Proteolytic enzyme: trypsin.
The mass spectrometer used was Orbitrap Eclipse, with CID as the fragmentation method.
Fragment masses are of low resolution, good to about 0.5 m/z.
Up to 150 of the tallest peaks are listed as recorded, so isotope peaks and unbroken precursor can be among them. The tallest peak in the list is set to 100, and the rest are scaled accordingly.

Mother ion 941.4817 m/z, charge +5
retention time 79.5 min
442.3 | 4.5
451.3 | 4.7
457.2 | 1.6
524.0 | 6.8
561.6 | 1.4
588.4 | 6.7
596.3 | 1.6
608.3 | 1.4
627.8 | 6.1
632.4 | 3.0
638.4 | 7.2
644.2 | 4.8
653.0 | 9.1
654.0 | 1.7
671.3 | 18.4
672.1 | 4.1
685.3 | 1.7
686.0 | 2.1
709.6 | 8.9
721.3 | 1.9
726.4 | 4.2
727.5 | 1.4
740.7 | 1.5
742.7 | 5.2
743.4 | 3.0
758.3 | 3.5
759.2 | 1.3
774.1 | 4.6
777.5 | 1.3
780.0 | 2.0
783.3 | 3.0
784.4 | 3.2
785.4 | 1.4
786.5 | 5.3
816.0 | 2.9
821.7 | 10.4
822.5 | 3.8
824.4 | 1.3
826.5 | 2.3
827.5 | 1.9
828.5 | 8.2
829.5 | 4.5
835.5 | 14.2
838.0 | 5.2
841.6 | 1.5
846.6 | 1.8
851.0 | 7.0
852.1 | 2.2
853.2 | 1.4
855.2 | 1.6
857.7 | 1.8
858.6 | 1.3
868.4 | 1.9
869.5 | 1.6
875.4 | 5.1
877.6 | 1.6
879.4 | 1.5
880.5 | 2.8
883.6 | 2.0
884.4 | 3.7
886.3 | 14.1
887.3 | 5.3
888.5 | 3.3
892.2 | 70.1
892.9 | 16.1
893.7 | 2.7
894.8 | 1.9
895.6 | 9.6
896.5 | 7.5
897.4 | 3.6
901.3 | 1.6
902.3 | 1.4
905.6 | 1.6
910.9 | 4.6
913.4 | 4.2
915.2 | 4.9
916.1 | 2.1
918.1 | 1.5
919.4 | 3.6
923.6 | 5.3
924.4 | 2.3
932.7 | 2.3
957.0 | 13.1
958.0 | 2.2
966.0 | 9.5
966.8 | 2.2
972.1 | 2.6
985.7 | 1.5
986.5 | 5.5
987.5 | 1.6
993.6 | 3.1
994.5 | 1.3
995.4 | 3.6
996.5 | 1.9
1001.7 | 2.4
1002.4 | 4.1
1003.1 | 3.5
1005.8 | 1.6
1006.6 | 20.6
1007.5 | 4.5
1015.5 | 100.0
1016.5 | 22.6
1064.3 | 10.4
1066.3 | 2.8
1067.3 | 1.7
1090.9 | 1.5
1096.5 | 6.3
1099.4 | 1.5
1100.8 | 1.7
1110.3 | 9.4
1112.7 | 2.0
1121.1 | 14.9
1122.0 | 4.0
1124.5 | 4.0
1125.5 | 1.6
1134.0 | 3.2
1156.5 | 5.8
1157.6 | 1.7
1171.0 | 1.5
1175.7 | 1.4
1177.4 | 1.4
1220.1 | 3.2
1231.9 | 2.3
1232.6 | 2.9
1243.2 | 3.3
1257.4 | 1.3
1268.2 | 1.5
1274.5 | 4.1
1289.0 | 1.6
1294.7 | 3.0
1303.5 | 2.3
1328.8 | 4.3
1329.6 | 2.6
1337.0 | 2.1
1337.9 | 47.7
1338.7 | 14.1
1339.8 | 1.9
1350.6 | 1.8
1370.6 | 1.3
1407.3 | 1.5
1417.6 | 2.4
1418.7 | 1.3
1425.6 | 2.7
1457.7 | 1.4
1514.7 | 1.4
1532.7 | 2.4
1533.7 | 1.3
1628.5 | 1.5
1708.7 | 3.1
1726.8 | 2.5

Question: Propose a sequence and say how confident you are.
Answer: [TMTpro]-GDEDTK[TMTpro]DDSEETVPNPFSQLTDQELEEYK[TMTpro]K[TMTpro] [0.99]

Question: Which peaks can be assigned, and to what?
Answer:
- y1+, 451.3
- y5++, 653.0
- y6++, 709.6
- y15+++, 821.7
- y17+++, 892.2
- y9++, 895.6
- b12-H2O++, 957.0
- b12++, 966.0
- b13-H2O++, 1006.6
- b13++, 1015.5
- b14++, 1064.3
- y13++, 1110.3
- b15++, 1121.1
- b17++, 1243.2
- y17++, 1337.9

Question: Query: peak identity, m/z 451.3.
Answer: m/z 451.3 is identified as y1+, representing the last residue (K), charge 1+.

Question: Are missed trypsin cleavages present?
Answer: 2, located after K6 and K29.

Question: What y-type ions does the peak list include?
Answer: y1, y5, y6, y9, y13, y15 and y17.

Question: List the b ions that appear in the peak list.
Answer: b12, b13, b14, b15 and b17.